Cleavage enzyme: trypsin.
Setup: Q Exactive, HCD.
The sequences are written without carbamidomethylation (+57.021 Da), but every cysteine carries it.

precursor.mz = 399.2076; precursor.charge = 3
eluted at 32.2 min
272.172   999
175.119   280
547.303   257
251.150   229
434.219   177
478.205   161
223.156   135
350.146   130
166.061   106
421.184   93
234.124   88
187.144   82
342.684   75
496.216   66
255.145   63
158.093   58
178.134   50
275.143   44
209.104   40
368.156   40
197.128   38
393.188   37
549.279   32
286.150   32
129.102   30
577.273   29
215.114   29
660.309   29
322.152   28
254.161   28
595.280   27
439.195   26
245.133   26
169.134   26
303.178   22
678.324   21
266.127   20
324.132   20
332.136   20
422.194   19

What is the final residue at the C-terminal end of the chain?
The residue is arginine (R).

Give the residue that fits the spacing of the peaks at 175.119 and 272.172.
Between the peaks lies a gap of 97.053, matching proline (P), for which the residue mass is 97.053.

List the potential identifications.
ETHAGVTLDPR
Match probability: 0.99

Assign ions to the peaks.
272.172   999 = y2
175.119   280 = y1
547.303   257 = ?
251.150   229 = ?
434.219   177 = ?
478.205   161 = b5-18
223.156   135 = ?
350.146   130 = b3-18
166.061   106 = ?
421.184   93 = b4-18
234.124   88 = ?
187.144   82 = ?
342.684   75 = ?
496.216   66 = b5
255.145   63 = y2-17
158.093   58 = y1-17
178.134   50 = ?
275.143   44 = ?
209.104   40 = int. HA
368.156   40 = b3
197.128   38 = ?
393.188   37 = ?
549.279   32 = ?
286.150   32 = ?
129.102   30 = ?
577.273   29 = b6-18
215.114   29 = ?
660.309   29 = ?
322.152   28 = ?
254.161   28 = y2-18
595.280   27 = b6
439.195   26 = b4
245.133   26 = ?
169.134   26 = ?
303.178   22 = ?
678.324   21 = b7-18
266.127   20 = int. HAG
324.132   20 = ?
332.136   20 = ?
422.194   19 = ?

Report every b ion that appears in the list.
b3, b4, b5 and b6.

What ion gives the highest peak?
The peak at m/z 272.172 is the ion y2, which here means the last 2 residues (PR), charge 1+.

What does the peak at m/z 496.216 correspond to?
m/z: 496.216 | Ion: b5 | Description: the first 5 residues (ETHAG), charge 1+

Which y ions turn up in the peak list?
y1 and y2.